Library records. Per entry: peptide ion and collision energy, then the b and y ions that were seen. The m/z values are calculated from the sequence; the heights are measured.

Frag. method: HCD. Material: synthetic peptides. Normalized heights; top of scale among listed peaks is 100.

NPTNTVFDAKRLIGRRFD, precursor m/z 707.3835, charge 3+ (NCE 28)
134.04 25 y1
212.10 50 b2
616.37 75 y10++
747.42 50 y12++
796.95 25 y13++
847.48 75 y14++
904.50 100 y15++
955.02 75 y16++

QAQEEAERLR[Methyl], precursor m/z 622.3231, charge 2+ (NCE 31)
189.13 100 y1
200.10 24 b2
302.22 8 y2
328.16 8 b3
329.70 32 y5++
394.22 51 y6++
458.32 40 y3
522.78 41 y8++
558.29 37 y9++
658.40 30 y5
916.48 11 y7
942.43 12 b8
1044.54 13 y8
1055.51 44 b9

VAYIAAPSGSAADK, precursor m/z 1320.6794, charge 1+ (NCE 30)
333.18 4 y3
334.18 11 b3
404.21 5 y4
447.26 5 b4
491.25 5 y5
518.30 8 b5
548.27 10 y6
589.33 11 b6
635.30 5 y7
732.35 100 y8
803.39 32 y9
874.43 18 y10
987.51 9 y11
1150.57 7 y12

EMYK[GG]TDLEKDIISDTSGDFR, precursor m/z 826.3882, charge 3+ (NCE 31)
175.12 5 y1
261.09 9 b2
322.19 49 y2
424.15 2 b3
494.24 6 y4
499.23 2 y9++
581.27 11 y5
666.29 9 b4
677.34 6 y12++
682.32 28 y6
684.31 11 b10++
740.85 8 b11++
741.86 3 y13++
767.34 3 b5
797.34 26 y7
855.91 9 y15++
884.37 100 y8
906.44 29 y16++
997.46 57 y9
1027.51 17 y17++
1109.04 18 y18++
1110.54 9 y10
1225.57 14 y11
1367.61 4 b10
1480.70 3 b11

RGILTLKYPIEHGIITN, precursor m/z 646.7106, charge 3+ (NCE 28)
133.06 39 y1
234.11 43 y2
347.19 8 y3
391.77 6 b7++
473.30 83 b8++
497.27 15 y9++
521.82 6 b9++
541.35 11 b5
578.37 3 b10++
578.80 6 y10++
654.43 48 b6
711.42 27 b12++
739.93 27 b13++
782.52 45 b7
853.01 100 b15++
903.54 24 b16++
945.59 17 b8
993.54 46 y9
1156.60 13 y10

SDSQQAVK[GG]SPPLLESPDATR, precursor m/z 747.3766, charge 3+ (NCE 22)
203.07 3 b2
280.15 2 y5++
290.10 1 b3
323.66 2 y6++
347.20 1 y3
418.16 4 b4
444.72 3 y8++
479.73 1 b8++
523.25 3 b9++
546.22 9 b5
549.79 5 y10++
559.28 20 y5
571.78 5 b10++
598.32 100 y11++
617.25 14 b6
620.30 2 b11++
641.84 25 y12++
646.32 23 y6
676.84 8 b12++
716.32 22 b7
733.39 11 b13++
762.90 25 y13++
775.36 33 y7
797.91 8 b14++
812.44 19 y14++
841.42 6 b15++
847.96 14 y15++
888.44 18 y8
911.99 9 y16++
958.46 11 b8
976.02 2 y17++
1001.53 5 y9
1019.53 2 y18++
1045.49 23 b9
1098.58 17 y10
1142.54 1 b10
1195.63 8 y11
1282.66 3 y12
1352.68 2 b12

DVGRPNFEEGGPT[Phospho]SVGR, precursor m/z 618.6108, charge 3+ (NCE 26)
215.10 45 b2
232.14 26 y2
331.21 22 y3
348.66 97 y6++
377.17 48 y7++
393.70 17 b7++
405.68 53 y8++
418.24 31 y4
428.23 31 b4
458.22 38 b8++
470.20 11 y9++
522.74 24 b9++
525.28 10 b5
551.25 19 b10++
579.76 17 b11++
639.32 41 b6
696.31 21 y6
713.80 11 y13++
753.33 31 y7
786.39 45 b7
810.35 81 y8
820.36 100 y15++
915.43 70 b8
939.39 21 y9
1044.47 53 b9
1101.50 40 b10
1158.52 56 b11

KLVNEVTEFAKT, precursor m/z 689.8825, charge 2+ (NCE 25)
120.07 6 y1
242.19 11 b2
248.16 49 y2
319.20 15 y3
341.25 21 b3
466.27 19 y4
566.31 9 b10++
584.34 6 b5
595.31 9 y5
630.35 40 b11++
683.41 13 b6
696.36 13 y6
795.42 13 y7
913.50 28 b8
924.47 6 y8
1038.51 26 y9
1060.57 30 b9
1131.60 100 b10
1137.58 34 y10
1250.66 21 y11

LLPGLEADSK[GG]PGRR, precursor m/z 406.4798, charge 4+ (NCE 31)
175.12 8 y1
227.18 12 b2
243.15 9 y4++
364.22 4 y5++
381.25 6 b4
407.74 68 y6++
465.25 28 y7++
466.25 39 y12+++
485.29 7 y4
494.33 3 b5
500.77 42 y8++
565.29 35 y9++
621.83 26 y10++
650.34 100 y11++
698.87 1 y12++